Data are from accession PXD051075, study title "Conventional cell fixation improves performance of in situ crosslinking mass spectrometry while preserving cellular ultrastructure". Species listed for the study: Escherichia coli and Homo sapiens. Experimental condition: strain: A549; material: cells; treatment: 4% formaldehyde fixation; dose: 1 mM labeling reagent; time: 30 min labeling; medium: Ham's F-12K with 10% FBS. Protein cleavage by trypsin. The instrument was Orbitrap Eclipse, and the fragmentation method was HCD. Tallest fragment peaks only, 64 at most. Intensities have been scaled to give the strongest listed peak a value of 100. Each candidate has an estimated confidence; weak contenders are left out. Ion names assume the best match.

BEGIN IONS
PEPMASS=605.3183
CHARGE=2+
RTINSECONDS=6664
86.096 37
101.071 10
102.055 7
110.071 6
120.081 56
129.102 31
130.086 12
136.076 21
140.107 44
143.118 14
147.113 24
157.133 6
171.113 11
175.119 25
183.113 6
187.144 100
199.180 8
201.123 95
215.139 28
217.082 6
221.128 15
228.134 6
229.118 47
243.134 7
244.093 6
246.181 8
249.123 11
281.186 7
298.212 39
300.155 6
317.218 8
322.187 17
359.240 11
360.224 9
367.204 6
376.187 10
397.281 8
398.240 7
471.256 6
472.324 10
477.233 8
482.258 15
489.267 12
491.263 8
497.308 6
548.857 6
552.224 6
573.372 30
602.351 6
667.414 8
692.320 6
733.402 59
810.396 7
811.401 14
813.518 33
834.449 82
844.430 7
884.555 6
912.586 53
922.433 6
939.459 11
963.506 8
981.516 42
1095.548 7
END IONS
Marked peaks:
  175.119 y1
  359.240 y2
  472.324 y3
  573.372 y4
  733.402 y5
  367.204 y5^2
  834.449 y6
  981.516 y7
  491.263 y7^2
  229.118 b2
  376.187 b3
  477.233 b4
  963.506 y7-18
  482.258 y7-18^2
  201.123 a2
  187.144 TI-28 internal
  215.139 TI internal
  221.128 FT-28 internal
  249.123 FT internal
  298.212 IK(+56.03) internal
  86.096 immonium L/I
  120.081 immonium F
Sequences that fit: {"DLFTC(+57.02)TIK(+56.03)R": "90%"}
PTMs: carbamidomethylation on C5 and propionylation on K8 | Theoretical neutral mass: 1208.6223 Da | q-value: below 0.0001 | Protein's organism: Homo sapiens | Residues whose order the peaks leave open: D1-L2